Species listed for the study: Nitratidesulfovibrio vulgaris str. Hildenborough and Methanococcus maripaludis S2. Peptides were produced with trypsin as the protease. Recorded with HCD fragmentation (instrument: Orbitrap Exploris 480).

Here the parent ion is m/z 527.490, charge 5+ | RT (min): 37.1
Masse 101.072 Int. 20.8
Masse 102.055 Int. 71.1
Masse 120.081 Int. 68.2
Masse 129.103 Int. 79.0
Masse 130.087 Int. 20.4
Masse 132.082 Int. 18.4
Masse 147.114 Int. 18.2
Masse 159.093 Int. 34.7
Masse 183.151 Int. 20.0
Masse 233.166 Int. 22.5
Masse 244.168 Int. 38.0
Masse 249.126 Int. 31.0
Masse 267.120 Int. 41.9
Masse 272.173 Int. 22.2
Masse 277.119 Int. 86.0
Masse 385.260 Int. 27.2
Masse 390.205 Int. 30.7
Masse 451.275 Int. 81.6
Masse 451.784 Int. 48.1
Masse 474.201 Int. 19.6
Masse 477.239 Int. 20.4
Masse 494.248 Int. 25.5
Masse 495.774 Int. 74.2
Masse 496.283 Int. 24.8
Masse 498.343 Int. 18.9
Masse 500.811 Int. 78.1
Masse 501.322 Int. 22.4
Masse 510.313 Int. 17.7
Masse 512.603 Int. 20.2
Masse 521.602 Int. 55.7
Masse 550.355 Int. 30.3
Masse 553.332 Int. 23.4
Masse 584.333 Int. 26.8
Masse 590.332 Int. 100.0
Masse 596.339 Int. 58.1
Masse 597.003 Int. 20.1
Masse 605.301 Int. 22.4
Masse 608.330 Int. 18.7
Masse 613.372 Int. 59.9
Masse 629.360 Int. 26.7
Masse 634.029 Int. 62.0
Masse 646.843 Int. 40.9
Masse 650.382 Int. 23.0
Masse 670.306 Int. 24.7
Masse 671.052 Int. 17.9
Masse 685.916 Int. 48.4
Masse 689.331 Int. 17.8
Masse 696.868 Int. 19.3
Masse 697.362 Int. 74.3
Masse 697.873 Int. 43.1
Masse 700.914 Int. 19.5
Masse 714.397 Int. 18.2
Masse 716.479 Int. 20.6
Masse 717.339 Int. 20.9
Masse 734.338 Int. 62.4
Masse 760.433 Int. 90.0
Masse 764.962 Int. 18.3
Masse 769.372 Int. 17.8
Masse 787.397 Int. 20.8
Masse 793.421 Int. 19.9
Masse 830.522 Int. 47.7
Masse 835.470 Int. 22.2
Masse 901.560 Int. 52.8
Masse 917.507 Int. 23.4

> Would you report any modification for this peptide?
Negative.

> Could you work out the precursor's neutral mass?
Neutral mass: 2632.414 Da; formula: (m/z − 1.00728) × 5.

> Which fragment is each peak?
147.11 → y1 +K
716.48 → y6
830.52 → y7 +N
901.56 → y8 +A
451.28 → y8 2+
500.81 → y9 2+ +V
550.36 → y10 2+ +V
650.38 → y12 2+ +AE
700.91 → y13 2+ +T
764.96 → y14 2+ +K
510.31 → y14 3+
553.33 → y15 3+ +E
596.34 → y16 3+ +E
634.03 → y17 3+ +L
277.12 → b2 +FE
390.21 → b3 +I
477.24 → b4 +S
605.30 → b5 +Q
734.34 → b6 +E
129.10 → y1-H2O
130.09 → y1-NH3
249.13 → a2
101.07 → imm. Q
102.06 → imm. E
120.08 → imm. F

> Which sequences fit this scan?
FEISQELEEKTAEVVANAEKIKK (0.99)

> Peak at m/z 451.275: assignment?
The identity of the m/z 451.275 peak is y8 2+: the last 8 residues (ANAEKIKK), charge 2+.